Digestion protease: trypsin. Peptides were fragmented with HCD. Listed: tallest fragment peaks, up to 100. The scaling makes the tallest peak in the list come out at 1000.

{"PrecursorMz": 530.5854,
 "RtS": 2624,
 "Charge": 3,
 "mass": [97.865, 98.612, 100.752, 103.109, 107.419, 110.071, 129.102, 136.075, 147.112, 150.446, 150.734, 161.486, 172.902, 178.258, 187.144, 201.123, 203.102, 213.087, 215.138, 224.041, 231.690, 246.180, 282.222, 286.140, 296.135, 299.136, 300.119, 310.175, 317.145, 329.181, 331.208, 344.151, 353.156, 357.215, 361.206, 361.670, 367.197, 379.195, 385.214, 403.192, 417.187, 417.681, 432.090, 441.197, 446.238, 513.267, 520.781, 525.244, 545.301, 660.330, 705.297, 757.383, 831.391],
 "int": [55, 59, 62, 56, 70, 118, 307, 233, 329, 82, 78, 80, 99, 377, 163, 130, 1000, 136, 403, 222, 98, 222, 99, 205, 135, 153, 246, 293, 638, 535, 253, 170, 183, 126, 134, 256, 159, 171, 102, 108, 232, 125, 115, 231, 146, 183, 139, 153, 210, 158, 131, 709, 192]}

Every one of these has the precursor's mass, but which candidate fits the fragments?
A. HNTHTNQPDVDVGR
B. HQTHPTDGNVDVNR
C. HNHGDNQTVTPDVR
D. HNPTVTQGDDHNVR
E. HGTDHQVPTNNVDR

Option A.

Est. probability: 99%
Fragment matches:
* 110.071 = Imm-H
* 296.135 = b5^2
* 331.208 = y3
* 344.151 = b6-H2O^2
* 353.156 = b3
* 379.195 = y7^2
* 417.187 = b7^2
* 446.238 = y4
* 545.301 = y5
* 660.330 = y6
* 705.297 = b6
* 757.383 = y7